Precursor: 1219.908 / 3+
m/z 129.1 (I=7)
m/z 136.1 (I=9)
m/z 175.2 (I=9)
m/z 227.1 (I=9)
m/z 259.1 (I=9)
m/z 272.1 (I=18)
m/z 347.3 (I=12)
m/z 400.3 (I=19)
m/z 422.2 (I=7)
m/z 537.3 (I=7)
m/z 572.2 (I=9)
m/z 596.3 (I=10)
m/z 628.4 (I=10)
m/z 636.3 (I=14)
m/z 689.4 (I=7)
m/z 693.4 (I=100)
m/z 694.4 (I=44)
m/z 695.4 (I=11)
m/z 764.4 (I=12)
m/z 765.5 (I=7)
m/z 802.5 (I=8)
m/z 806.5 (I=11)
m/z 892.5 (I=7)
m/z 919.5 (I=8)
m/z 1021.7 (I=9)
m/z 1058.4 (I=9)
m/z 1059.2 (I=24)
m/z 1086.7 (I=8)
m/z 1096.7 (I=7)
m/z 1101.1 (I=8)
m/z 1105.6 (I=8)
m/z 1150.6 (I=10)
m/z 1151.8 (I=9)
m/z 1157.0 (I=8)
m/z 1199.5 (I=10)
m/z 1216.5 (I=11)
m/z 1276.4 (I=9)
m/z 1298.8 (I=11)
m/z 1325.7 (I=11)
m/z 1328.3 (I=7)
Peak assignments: 693.4 y6 or b7 | 400.3 y3 | 272.1 y2 | 636.3 b6 | 764.4 y7 | 347.3 y6++ or b7++ | 806.5 b8 | 1325.7 b13 | 1150.6 y10 | 596.3 y5 | 136.1 imm(Y) | 175.2 y1 | 1021.7 y9 | 919.5 b9 | 1105.6 b11 | 892.5 y8 | 765.5 y7 M+1
Candidate sequences:
1. VVNPLIGLLGEYGGDSDYEEEEEEEQAPPVQPR	90%
Modifications: none
Molecular formula: C159H241N39O60
Share of listed intensity explained: 53%
Bond coverage: 13 of 32
Protein's organism: Mus musculus
Stretches of unproven order: V1-I6, G7-L8, G10-E11, Y12-G13, G14-E23, A27-P28, P29-V30

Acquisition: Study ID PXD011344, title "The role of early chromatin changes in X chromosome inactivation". Sample from Mus musculus. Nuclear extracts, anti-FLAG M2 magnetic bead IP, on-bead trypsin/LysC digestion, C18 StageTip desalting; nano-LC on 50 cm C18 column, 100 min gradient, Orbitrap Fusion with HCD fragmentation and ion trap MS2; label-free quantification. The protein sample was treated with trypsin for digestion. Data were collected with HCD fragmentation on Orbitrap Fusion. The fragment scans are low resolution (about ±0.5 m/z).